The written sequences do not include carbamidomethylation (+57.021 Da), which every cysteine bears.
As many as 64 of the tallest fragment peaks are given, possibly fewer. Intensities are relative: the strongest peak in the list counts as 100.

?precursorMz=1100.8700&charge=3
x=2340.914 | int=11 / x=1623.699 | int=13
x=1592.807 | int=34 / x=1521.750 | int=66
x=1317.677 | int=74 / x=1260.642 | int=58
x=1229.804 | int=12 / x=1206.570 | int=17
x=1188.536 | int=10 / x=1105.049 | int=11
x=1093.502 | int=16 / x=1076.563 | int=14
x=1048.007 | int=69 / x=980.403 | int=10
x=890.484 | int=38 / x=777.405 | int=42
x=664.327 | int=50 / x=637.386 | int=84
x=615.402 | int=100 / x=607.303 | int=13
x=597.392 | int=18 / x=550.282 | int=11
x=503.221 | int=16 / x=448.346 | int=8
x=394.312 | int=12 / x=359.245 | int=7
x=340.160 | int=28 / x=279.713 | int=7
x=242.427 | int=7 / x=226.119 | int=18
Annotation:
  550.282 y4
  607.303 y5 +G
  664.327 y6 +G
  777.405 y7 +L
  890.484 y8 +I
  1076.563 y9 +W
  1260.642 y11 +PS
  1317.677 y12 +G
  1521.750 y14 +GF
  1592.807 y15 +A
  1048.007 y19^2+
  1093.502 b10
  1206.570 b11 +I
  226.119 int PQ
  340.160 int PQN
  503.221 int PQNY
Peptide call: IDTNSCLFAAIPQNYAGFGPSWILGGPFMR [90%]
Calculated monoisotopic mass: 3299.5896 Da; Precursor error: -0.4 ppm; Cleavages seen: 12 of 29; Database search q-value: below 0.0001; Source protein: Peptidase A1 domain-containing protein (asp-13, Q22972); Protein positions: 340-369; Protein's organism: Caenorhabditis elegans; Measured neutral mass: 3299.588 Da

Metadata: The sample was sourced from Caenorhabditis elegans. Sample details: material: whole worms; extract: tryptic digest of worm lysate. Digestion protease: trypsin. The mass spectrometer used for acquisition was Q Exactive.